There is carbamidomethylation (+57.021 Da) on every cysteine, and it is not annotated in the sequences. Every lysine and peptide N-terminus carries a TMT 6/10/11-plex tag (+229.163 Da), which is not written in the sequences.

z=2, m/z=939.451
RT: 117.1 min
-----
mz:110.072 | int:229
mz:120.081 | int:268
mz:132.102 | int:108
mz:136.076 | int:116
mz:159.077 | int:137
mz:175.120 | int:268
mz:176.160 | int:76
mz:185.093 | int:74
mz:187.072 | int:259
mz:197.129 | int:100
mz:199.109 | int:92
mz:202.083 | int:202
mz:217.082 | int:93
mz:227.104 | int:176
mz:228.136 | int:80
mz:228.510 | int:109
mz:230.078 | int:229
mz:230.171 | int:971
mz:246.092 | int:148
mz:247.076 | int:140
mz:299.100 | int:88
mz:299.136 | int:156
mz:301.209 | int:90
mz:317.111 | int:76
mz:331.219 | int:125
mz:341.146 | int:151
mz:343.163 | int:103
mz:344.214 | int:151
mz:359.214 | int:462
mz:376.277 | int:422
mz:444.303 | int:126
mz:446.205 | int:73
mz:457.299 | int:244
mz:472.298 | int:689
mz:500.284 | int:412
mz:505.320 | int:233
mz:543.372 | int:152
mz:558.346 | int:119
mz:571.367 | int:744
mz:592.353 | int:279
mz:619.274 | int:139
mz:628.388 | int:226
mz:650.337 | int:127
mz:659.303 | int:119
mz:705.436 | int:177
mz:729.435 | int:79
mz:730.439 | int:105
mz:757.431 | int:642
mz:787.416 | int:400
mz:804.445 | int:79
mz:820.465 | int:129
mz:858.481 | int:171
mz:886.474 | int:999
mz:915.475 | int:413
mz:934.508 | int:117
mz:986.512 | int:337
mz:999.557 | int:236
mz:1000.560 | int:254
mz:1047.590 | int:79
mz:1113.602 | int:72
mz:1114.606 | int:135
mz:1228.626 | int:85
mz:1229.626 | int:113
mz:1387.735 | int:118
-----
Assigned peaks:
132.102 → y1+
359.214 → b1+
472.298 → b2+
571.367 → b3+
628.388 → b4+
757.431 → b5+
886.474 → b6+
999.557 → b7+
1113.602 → b8+
1228.626 → b9+
331.219 → a1+
444.303 → a2+
543.372 → a3+
729.435 → a5+
858.481 → a6+
299.100 → int(NDS-H2O)
317.111 → int(NDS)
343.163 → int(LND)
230.171 → tag ion
1000.560 → b7+ M+1
1229.626 → b9+ M+1
Best hit: ELVGEELNDSNMDAL (0.99)
Modifications: only the fixed ones
Chemical formula: C75[13C]4H129N18[15N]O31S
Explained intensity: 46%
Cleavages seen: 10 of 14
From protein: Glycogen [starch] synthase isoform 2 (GSY2, P27472)
Position in protein: 624-638
Termini: one end was not made by the enzyme
Order not shown by the fragments: S10-A14

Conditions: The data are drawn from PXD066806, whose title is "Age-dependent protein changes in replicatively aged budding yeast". The sample material stems from Saccharomyces cerevisiae. Sample conditions: strain: BY4743 (diploid); material: isolated nuclei. The proteins were cleaved with trypsin. Acquisition was done on Q Exactive.